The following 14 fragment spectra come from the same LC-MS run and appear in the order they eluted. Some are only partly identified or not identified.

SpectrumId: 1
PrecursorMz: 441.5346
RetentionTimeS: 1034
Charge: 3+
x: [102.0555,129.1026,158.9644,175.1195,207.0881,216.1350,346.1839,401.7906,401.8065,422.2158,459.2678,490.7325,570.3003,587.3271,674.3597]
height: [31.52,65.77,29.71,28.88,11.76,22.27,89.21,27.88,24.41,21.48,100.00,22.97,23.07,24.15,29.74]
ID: SKS(+79.97)HESQLGNR, probability 70%; or S(+79.97)KSHESQLGNR, probability 25%
Too few site-determining ions to place the modification firmly.
Peak annotations (top candidate): 102.06 (E immonium) | 175.12 (y1) | 216.14 (b2) | 346.18 (y3) | 422.22 (b4-H3PO4) | 459.27 (y4) | 570.30 (y5-NH3) | 587.33 (y5) | 674.36 (y6)

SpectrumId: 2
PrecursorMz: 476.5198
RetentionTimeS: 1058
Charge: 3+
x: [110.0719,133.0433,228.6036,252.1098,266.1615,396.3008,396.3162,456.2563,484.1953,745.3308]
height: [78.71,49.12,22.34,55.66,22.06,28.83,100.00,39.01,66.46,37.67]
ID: HNS(+79.97)YTC(+57.02)EATHK, probability 85%
Peak annotations: 110.07 (H immonium) | 133.04 (C(cam) immonium) | 252.11 (b2) | 266.16 (y2-H2O) | 456.26 (y4) | 484.20 (b4-H3PO4) | 745.33 (y6)

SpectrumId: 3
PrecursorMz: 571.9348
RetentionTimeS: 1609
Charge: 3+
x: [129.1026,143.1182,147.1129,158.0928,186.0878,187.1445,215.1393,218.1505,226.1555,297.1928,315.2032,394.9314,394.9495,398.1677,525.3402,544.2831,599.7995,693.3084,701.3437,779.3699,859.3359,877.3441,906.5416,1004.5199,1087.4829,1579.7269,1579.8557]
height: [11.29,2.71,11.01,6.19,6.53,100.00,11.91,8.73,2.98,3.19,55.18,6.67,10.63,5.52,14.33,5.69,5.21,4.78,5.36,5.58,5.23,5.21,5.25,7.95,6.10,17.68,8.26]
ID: TLNAET(+79.97)PKSS(+79.97)PLPAK, probability 75%; or TLNAET(+79.97)PKS(+79.97)SPLPAK, probability 20%
Too few site-determining ions to place the modification firmly.
Peak annotations (top candidate): 129.10 (y1-H2O) | 147.11 (y1) | 158.09 (internal-NA-CO) | 186.09 (internal-NA) | 187.14 (a2) | 215.14 (b2) | 218.15 (y2) | 226.16 (internal-PK) | 297.19 (y3-H2O) | 315.20 (y3) | 525.34 (y5) | 544.28 (y10-H3PO4++) | 693.31 (y12++) | 701.34 (y13-H3PO4++) | 779.37 (y7) | 906.54 (y9-H3PO4) | 1004.52 (y9)

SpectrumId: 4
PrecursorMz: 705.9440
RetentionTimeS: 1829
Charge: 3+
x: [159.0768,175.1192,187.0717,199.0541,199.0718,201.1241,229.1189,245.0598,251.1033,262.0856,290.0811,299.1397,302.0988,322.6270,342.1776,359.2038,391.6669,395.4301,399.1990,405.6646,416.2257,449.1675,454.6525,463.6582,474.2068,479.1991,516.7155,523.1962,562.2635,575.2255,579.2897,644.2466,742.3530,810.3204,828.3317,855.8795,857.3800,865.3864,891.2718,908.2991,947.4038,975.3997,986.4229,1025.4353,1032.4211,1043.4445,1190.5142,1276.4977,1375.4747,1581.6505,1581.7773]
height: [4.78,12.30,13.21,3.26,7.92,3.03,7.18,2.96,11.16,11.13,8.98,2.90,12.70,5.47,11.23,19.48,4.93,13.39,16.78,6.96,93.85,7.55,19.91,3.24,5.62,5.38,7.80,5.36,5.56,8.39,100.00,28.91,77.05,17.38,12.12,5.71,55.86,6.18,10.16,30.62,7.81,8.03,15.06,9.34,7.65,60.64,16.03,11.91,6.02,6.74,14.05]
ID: C(+57.02)EERS(+79.97)PSFGEDYYGPSR, probability 99%
Peak annotations: 159.08 (internal-GE-CO) | 175.12 (y1) | 187.07 (internal-GE) | 262.09 (a2) | 290.08 (b2) | 302.10 (internal-GED) | 322.63 (b5-H3PO4++) | 342.18 (y3-NH3) | 359.20 (y3) | 399.20 (y4-NH3) | 416.23 (y4) | 449.17 (internal-FGED) | 454.65 (b7-H2O++) | 463.66 (b7++) | 516.72 (b9-H3PO4++) | 562.26 (y5-NH3) | 575.23 (b4) | 579.29 (y5) | 644.25 (b5-H3PO4) | 742.35 (y6) | 828.33 (b7-H3PO4) | 857.38 (y7) | 908.30 (b7-H2O) | 975.40 (b8-H3PO4) | 986.42 (y8) | 1025.44 (y9-H2O) | 1032.42 (b9-H3PO4) | 1043.44 (y9) | 1190.51 (y10) | 1276.50 (b11-H3PO4)

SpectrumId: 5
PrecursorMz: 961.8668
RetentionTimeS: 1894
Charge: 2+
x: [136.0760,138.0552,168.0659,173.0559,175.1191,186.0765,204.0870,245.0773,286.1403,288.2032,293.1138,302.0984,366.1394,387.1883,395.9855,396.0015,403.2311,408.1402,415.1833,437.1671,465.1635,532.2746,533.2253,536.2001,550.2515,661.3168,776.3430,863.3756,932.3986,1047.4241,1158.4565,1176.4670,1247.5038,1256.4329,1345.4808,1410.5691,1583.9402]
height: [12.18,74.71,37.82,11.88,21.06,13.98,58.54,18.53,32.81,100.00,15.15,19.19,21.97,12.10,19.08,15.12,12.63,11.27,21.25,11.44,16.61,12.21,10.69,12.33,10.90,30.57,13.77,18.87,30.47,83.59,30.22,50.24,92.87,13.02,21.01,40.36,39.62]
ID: IGDEYAEDS(+79.97)SDEEDIR, probability 95%
Peak annotations: 136.08 (Y immonium) | 173.06 (internal-GD) | 175.12 (y1) | 245.08 (internal-DE) | 286.14 (b3) | 288.20 (y2) | 293.11 (internal-EY) | 302.10 (internal-GDE) | 387.19 (a4) | 403.23 (y3) | 408.14 (internal-DEY) | 415.18 (b4) | 465.16 (internal-GDEY) | 532.27 (y4) | 661.32 (y5) | 776.34 (y6) | 863.38 (y7) | 932.40 (y8-H3PO4) | 1047.42 (y9-H3PO4) | 1176.47 (y10-H3PO4) | 1247.50 (y11-H3PO4) | 1256.43 (y10-H2O) | 1345.48 (y11) | 1410.57 (y12-H3PO4)

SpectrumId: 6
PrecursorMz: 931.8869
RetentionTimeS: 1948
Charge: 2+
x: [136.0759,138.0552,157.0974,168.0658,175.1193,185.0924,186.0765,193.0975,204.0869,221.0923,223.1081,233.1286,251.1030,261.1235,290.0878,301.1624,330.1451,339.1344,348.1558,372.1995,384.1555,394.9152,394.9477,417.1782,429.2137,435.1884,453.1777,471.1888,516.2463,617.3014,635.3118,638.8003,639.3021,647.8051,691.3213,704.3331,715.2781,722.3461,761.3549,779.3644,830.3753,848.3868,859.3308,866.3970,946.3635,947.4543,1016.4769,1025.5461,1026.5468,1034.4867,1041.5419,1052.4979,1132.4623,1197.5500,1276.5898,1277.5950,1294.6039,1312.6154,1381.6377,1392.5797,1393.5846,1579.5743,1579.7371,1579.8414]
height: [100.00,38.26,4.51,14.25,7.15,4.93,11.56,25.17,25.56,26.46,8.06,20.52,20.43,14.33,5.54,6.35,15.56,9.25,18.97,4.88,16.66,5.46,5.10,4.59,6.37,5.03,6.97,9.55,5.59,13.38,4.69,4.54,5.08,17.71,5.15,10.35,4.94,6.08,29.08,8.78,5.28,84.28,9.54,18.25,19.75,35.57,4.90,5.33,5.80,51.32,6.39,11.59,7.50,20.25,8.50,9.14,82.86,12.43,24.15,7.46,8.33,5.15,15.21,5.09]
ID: GYYSPYSVSGSGSTAGS(+79.97)R, probability 95%
Peak annotations: 136.08 (Y immonium) | 157.10 (internal-SP-CO) | 175.12 (y1) | 185.09 (internal-SP) | 193.10 (a2) | 221.09 (b2) | 223.11 (internal-YS-CO) | 233.13 (internal-PY-CO) | 251.10 (internal-YS) | 261.12 (internal-PY) | 301.16 (y3-H3PO4) | 330.15 (internal-YSP-H2O) | 348.16 (internal-YSP) | 372.20 (y4-H3PO4) | 384.16 (b3) | 435.19 (internal-SPYS) | 453.18 (b4-H2O) | 471.19 (b4) | 617.30 (y7-H3PO4) | 647.81 (y14-H3PO4++) | 691.32 (y15-H3PO4++) | 704.33 (y8-H3PO4) | 715.28 (y7) | 761.35 (y9-H3PO4) | 848.39 (y10-H3PO4) | 859.33 (y9) | 946.36 (y10) | 947.45 (y11-H3PO4) | 1034.49 (y12-H3PO4) | 1132.46 (y12) | 1197.55 (y13-H3PO4) | 1294.60 (y14-H3PO4) | 1381.64 (y15-H3PO4) | 1392.58 (y14) | 1393.58 (b14)

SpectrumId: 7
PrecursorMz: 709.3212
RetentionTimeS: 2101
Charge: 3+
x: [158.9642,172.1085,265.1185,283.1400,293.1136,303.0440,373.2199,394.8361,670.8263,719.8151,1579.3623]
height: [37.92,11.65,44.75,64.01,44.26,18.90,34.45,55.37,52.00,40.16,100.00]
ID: EYIPGQPPLSQSSDSS(+79.97)PTR, probability 25%; or EYIPGQPPLSQSS(+79.97)DSSPTR, probability 10%; or EYIPGQPPLSQS(+79.97)SDSSPTR, probability 10%; or EYIPGQPPLSQSSDS(+79.97)SPTR, probability 5%
Too few site-determining ions to place the modification firmly.
Peak annotations (top candidate): 265.12 (a2) | 283.14 (internal-PGQ) | 293.11 (b2) | 373.22 (y3) | 670.83 (y13-H3PO4++) | 719.82 (y13++)

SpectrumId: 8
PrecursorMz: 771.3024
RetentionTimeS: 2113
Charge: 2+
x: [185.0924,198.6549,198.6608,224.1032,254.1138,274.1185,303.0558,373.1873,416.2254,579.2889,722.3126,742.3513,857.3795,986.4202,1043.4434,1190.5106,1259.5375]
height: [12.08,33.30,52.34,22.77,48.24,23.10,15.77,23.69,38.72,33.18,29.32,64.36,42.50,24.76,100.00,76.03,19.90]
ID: SPS(+79.97)FGEDYYGPSR, probability 95%
Peak annotations: 185.09 (b2) | 254.11 (b3-H3PO4) | 416.23 (y4) | 579.29 (y5) | 722.31 (precursor-H3PO4++) | 742.35 (y6) | 857.38 (y7) | 986.42 (y8) | 1043.44 (y9) | 1190.51 (y10) | 1259.54 (y11-H3PO4)

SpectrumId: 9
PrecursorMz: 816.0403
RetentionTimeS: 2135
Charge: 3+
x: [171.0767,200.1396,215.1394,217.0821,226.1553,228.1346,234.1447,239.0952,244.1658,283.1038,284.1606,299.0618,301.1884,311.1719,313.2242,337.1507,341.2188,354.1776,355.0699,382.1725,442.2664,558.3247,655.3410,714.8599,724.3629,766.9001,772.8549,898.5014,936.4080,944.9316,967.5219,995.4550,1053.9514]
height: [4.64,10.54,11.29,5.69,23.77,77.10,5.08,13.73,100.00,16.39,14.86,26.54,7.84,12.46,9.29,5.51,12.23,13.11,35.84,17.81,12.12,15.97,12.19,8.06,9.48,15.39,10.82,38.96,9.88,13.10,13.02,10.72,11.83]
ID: GGLLTSEEDSGFSTS(+79.97)PKDNSLPK, probability 80%; or GGLLTSEEDSGFS(+79.97)TSPKDNSLPK, probability 5%
Too few site-determining ions to place the modification firmly.
Peak annotations (top candidate): 200.14 (a3) | 215.14 (internal-LT) | 217.08 (internal-SE) | 226.16 (y2-H2O) | 228.13 (b3) | 244.17 (y2) | 313.22 (a4) | 341.22 (b4) | 442.27 (b5) | 558.32 (y5) | 655.34 (y6-H2O) | 772.85 (y14++) | 898.50 (y8) | 967.52 (y9-H3PO4)

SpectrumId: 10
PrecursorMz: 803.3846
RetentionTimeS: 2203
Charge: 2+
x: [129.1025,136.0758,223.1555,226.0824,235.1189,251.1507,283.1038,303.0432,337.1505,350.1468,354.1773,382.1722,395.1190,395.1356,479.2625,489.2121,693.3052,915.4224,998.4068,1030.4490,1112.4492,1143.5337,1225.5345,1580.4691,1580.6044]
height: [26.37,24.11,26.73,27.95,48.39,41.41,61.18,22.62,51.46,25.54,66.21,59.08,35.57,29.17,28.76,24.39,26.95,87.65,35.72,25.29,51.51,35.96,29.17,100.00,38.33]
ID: DPHLLDPTVEY(+79.97)VK, probability 90%
Peak annotations: 129.10 (y1-H2O) | 136.08 (Y immonium) | 350.15 (b3) | 479.26 (internal-HLLD) | 489.21 (y3) | 915.42 (y7) | 1030.45 (y8) | 1143.53 (y9)

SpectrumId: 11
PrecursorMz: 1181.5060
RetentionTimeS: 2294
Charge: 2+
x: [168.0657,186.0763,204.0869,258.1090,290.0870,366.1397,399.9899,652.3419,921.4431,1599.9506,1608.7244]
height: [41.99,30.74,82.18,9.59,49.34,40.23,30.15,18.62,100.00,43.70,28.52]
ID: EQIS(+79.97)SEPEDFAQPGDVYSQR, probability 40%; or EQISS(+79.97)EPEDFAQPGDVYSQR, probability 20%
Too few site-determining ions to place the modification firmly.
Peak annotations (top candidate): 258.11 (b2) | 652.34 (y5) | 921.44 (y8) | 1608.72 (y14)

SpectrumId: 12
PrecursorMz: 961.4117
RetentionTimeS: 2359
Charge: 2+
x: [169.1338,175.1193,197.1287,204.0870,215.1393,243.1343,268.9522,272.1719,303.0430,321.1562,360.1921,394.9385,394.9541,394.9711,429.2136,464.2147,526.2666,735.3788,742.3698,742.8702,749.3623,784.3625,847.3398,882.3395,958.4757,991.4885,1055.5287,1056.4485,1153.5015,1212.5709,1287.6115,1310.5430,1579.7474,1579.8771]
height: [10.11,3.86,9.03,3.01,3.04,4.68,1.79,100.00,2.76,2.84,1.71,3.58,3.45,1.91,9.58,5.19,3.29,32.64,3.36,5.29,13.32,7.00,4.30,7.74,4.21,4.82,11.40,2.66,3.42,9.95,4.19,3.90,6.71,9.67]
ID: LEPVYS(+79.97)PPGS(+79.97)PPPGDPR, probability 75%; or LEPVY(+79.97)SPPGS(+79.97)PPPGDPR, probability 15%
Too few site-determining ions to place the modification firmly.
Peak annotations (top candidate): 169.13 (internal-PV-CO) | 175.12 (y1) | 197.13 (internal-PV) | 215.14 (a2) | 243.13 (b2) | 272.17 (y2) | 360.19 (internal-PVY) | 464.21 (internal-PPPGD) | 735.38 (y7) | 958.48 (y10-H3PO4) | 1055.53 (y11-H3PO4) | 1056.45 (y10) | 1153.50 (y11)

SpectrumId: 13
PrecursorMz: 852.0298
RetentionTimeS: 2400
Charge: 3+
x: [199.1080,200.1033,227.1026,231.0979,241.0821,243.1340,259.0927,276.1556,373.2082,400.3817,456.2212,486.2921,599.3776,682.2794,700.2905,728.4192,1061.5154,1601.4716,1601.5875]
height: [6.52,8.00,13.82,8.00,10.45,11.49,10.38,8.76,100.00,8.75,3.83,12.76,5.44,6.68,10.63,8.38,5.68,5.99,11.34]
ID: AQGQADESS(+79.97)ENEEEEIELIPEK, probability 55%; or AQGQADES(+79.97)SENEEEEIELIPEK, probability 35%
Too few site-determining ions to place the modification firmly.
Peak annotations (top candidate): 199.11 (internal-PE-CO) | 200.10 (b2) | 227.10 (internal-PE) | 231.10 (internal-EE-CO) | 241.08 (internal-EE-H2O) | 243.13 (internal-EI) | 259.09 (internal-EE) | 276.16 (y2) | 373.21 (y3) | 456.22 (b5) | 486.29 (y4) | 599.38 (y5) | 682.28 (b7-H2O) | 700.29 (b7) | 728.42 (y6)

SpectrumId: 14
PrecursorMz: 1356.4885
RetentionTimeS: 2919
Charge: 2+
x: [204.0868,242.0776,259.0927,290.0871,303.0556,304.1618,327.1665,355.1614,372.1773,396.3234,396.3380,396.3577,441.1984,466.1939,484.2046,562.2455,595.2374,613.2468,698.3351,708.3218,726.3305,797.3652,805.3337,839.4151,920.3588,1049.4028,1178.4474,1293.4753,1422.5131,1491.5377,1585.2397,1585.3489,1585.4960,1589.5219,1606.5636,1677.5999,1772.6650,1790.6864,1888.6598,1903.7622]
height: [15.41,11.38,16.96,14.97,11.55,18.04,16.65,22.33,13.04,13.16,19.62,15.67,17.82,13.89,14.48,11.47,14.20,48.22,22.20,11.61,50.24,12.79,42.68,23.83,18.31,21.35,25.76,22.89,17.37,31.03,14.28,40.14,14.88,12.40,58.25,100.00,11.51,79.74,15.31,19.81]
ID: GDS(+79.97)IEEILADS(+79.97)EDEEDNEEEER, probability 99%
Peak annotations: 242.08 (b3-H3PO4) | 259.09 (internal-EE) | 304.16 (y2) | 355.16 (b4-H3PO4) | 372.18 (internal-IEE) | 484.20 (b5-H3PO4) | 562.25 (y4) | 613.25 (b6-H3PO4) | 726.33 (b7-H3PO4) | 805.33 (y6) | 839.42 (b8-H3PO4) | 920.36 (y7) | 1049.40 (y8) | 1178.45 (y9) | 1293.48 (y10) | 1422.51 (y11) | 1491.54 (y12-H3PO4) | 1589.52 (y12) | 1606.56 (y13-H3PO4) | 1677.60 (y14-H3PO4) | 1790.69 (y15-H3PO4) | 1888.66 (y15) | 1903.76 (y16-H3PO4)

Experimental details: Sample from Homo sapiens. Conditions of this sample: strain: U2OS; material: cells; genotype: stable HA-RelA expression; treatment: etoposide; dose: 50 µM; time: 120 min; medium: DMEM with 10% FBS; extract: anti-HA RelA immunoprecipitation, TiO2 phosphopeptide enrichment. Cleavage enzyme: trypsin. Acquisition: HCD on Q Exactive HF.